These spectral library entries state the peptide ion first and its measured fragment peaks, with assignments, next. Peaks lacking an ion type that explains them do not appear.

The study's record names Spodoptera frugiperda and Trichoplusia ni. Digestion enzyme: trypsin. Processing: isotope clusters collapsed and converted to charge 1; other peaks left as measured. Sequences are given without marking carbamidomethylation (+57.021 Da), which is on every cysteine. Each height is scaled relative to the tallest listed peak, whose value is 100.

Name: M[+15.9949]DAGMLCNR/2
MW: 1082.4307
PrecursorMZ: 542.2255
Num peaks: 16
112.087 18 imm. R-NH3
158.092 16 y1-NH3
175.119 78 y1
199.071 38 b2-CH4SO
263.069 61 b2
270.108 28 b3-CH4SO
272.134 29 y2-NH3
289.162 24 y2
334.106 24 b3
432.165 24 y3-NH3
449.192 70 y3
562.277 91 y4
693.314 26 y5
750.337 100 y6
821.373 58 y7
936.400 22 y8
How sure: 90%

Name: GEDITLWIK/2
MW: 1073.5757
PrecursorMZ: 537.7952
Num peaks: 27
129.102 28 y1-H2O
130.086 22 y1-NH3
147.113 39 y1
159.076 48 a2
159.092 35 imm. W
187.071 69 b2
187.145 4 internal-IT-CO
197.128 7 internal-IT-H2O
201.123 41 internal-DI-CO
215.139 10 internal-IT
229.118 14 internal-DI
242.185 6 y2-H2O
260.197 47 y2
272.176 12 internal-LW-CO
284.088 7 b3-H2O
300.172 5 internal-LW
302.098 100 b3
383.208 32 internal-TLW-H2O
387.188 16 a4
401.217 17 internal-TLW
415.185 6 b4
443.249 13 internal-DITL
446.276 30 y3
514.301 5 internal-ITLW
660.408 62 y5
773.489 10 y6
888.519 18 y7
How sure: 95%

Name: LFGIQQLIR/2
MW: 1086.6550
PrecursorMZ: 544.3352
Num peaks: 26
120.081 99 imm. F
143.118 11 internal-GI-CO
158.093 6 y1-NH3
171.113 4 internal-GI
175.119 36 y1
199.180 6 internal-LI-CO
205.097 3 internal-FG
227.176 3 internal-LI
233.165 52 a2
242.150 4 internal-IQ
257.125 4 internal-QQ
261.160 21 b2
271.176 4 y2-NH3
288.203 7 y2
299.170 4 internal-GIQ
318.181 17 b3
370.209 3 internal-IQQ
401.286 7 y3
427.232 4 internal-GIQQ
529.346 14 y4
640.379 7 y5-NH3
657.404 34 y5
770.494 7 y6
810.481 3 y7-NH3
827.510 100 y7
974.580 20 y8
How sure: 99%

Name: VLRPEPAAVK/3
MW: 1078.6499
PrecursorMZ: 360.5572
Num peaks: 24
112.087 7 imm. R-NH3
129.102 73 y1-H2O
130.086 77 y1-NH3
147.113 100 y1
185.165 35 a2
213.160 8 b2
228.170 7 y2-H2O
240.134 30 internal-PAA
243.158 11 y5++
246.181 29 y2
317.218 19 y3
339.203 10 internal-PAAV
369.261 17 b3
383.204 11 internal-RPE
388.255 20 y4
485.309 24 y5
496.288 24 internal-LRPE
567.363 22 a5
595.355 40 b5
711.403 8 y7
806.487 40 a8
834.482 21 b8
867.506 19 y8
980.589 49 y9
How sure: 99%